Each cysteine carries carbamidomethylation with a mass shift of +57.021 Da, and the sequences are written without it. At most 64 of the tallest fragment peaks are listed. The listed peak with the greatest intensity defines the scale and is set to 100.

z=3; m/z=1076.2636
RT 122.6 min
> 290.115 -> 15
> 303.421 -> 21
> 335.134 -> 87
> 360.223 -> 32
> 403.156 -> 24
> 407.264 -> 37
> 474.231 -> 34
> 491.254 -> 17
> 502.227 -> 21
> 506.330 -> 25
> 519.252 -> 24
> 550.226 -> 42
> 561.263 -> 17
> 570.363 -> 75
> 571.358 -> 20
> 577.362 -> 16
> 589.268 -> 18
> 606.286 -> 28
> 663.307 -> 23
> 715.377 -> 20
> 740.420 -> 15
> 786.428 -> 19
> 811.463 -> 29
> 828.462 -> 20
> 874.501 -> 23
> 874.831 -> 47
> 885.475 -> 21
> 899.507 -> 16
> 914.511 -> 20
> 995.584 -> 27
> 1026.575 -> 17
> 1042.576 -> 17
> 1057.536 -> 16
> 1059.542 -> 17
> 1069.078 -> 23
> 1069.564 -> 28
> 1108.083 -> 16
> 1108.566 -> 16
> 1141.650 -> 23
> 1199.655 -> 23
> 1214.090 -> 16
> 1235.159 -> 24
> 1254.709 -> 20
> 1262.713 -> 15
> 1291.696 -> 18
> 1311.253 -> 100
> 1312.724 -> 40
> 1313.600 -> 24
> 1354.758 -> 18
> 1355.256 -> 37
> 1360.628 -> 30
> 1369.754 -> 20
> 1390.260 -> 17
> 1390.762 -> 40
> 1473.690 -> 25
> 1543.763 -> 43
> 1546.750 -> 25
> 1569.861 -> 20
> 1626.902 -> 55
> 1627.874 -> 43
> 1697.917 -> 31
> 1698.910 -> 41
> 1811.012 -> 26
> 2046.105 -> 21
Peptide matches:
1. GNYLASPPLVVAYALAGTVDINLKTDPIGVGK (90%)
Modified residues: none
Formula: C148H240N36O44
Monoisotopic mass: 3225.7649 Da
Matched intensity: 50%
Cleavages seen: 16 of 31
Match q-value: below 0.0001
Source protein: Aconitate hydratase (BATR1942_07030, A0ABM5LX00)
Precursor neutral mass: 3225.769 Da
Order taken from the database: G1-Y3, P8-A14, T18-V19, N22-L23, T25-D26, P27-I28, G29-K32
Peak labels:
- 1311.253: y26^2
- 335.134: b3
- 570.363: y6
- 1626.902: y16
- 1698.910: y17 13C
- 1390.762: y28^2 13C
- 1355.256: y27^2 13C
- 407.264: internal PPLV
- 360.223: y4
- 1697.917: y17
- 606.286: b6
- 1811.012: y18
- 506.330: internal PPLVV
- 519.252: b5
- 1141.650: y11
- 502.227: b5-NH3
- 1569.861: y15
- 1369.754: y13
- 914.511: y9
- 1254.709: y12
- 786.428: y8
- 589.268: b6-NH3
- 1354.758: y27^2
- 491.254: a5
- 1390.260: y28^2
- 577.362: internal PPLVVA
- 1262.713: y25^2

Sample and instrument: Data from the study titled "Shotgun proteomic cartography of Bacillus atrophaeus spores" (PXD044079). The biological source of the sample is Bacillus atrophaeus ATCC 9372. Sample conditions: strain: ATCC 9372; material: spores; extract: SDS-PAGE single band, trypsin digest. Proteins were subjected to digestion with trypsin. Analysis was carried out on Q Exactive HF.